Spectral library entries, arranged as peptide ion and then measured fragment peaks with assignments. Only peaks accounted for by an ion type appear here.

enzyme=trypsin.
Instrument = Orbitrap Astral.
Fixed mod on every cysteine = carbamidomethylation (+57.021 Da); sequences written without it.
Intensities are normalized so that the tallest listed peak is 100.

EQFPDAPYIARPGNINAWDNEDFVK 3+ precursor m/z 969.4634
-----
[120.081:50] [immonium F]
[129.102:9] [y1-H2O]
[147.112:9] [y1]
[213.087:32] [internal-PD]
[217.133:8] [internal-FP-CO]
[230.113:7] [a2]
[240.098:78] [b2-H2O]
[241.084:24] [b2-NH3]
[245.128:6] [internal-FP]
[246.181:7] [y2]
[258.108:100] [b2]
[284.124:48] [internal-PDA]
[360.155:20] [internal-FPD]
[387.166:33] [b3-H2O]
[388.150:10] [b3-NH3]
[393.249:13] [y3]
[405.176:8] [b3]
[431.191:11] [internal-FPDA]
[445.245:6] [internal-APYI]
[508.275:6] [y4]
[599.245:6] [b5-H2O]
[601.345:7] [internal-PYIAR]
[751.360:27] [y6]
[866.387:5] [y7]
[923.446:11] [y16 2+]
[1052.474:8] [y8]
[1110.045:73] [y19 2+]
[1145.564:32] [y20 2+]
[1146.065:55] [y20 2+ M+1]
[1203.078:15] [y21 2+]
[1242.601:10] [y22-H2O 2+]
[1251.605:66] [y22 2+]
[1325.142:24] [y23 2+]
-----
Probability correct: 0.99

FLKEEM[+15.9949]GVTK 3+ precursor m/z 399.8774
-----
[120.081:100] [immonium F]
[129.102:44] [y1-H2O]
[130.087:12] [y1-NH3]
[147.113:13] [y1]
[230.150:4] [y2-H2O]
[233.164:31] [a2]
[240.134:2] [internal-KE-H2O]
[242.186:5] [internal-LK]
[248.160:17] [y2]
[258.144:2] [internal-KE]
[261.159:5] [b2]
[347.229:2] [y3]
[378.544:13] [prec-CH4SO 3+]
[404.250:10] [y4]
[437.237:18] [y8-CH4SO 2+]
[460.231:3] [y8-H2O 2+]
[460.722:11] [y8-NH3 2+]
[469.236:33] [y8 2+]
[487.286:2] [y5-CH4SO]
[493.779:8] [y9-CH4SO 2+]
[516.773:4] [y9-H2O 2+]
[518.294:2] [b4]
[525.777:19] [y9 2+]
[534.221:2] [internal-KEEM[+15.9949]]
[616.330:2] [y6-CH4SO]
[647.340:2] [b5]
[662.318:2] [y6-H2O]
[663.299:2] [y6-NH3]
[680.328:3] [y6]
[745.373:7] [y7-CH4SO]
[791.359:3] [y7-H2O]
[809.370:14] [y7]
-----
Probability correct: 0.99

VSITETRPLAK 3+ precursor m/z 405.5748
-----
[129.102:26] [y1-H2O]
[130.086:27] [y1-NH3]
[147.113:38] [y1]
[159.113:33] [a2]
[187.107:33] [b2]
[201.123:22] [y2-NH3]
[343.220:18] [y6 2+]
[458.266:92] [y8 2+]
[514.808:57] [y9 2+]
[549.318:18] [y10-H2O 2+]
[549.819:19] [y10-H2O 2+ M+1]
[558.324:100] [y10 2+]
[685.435:48] [y6]
[814.478:30] [y7]
[915.526:70] [y8]
-----
Probability correct: 0.99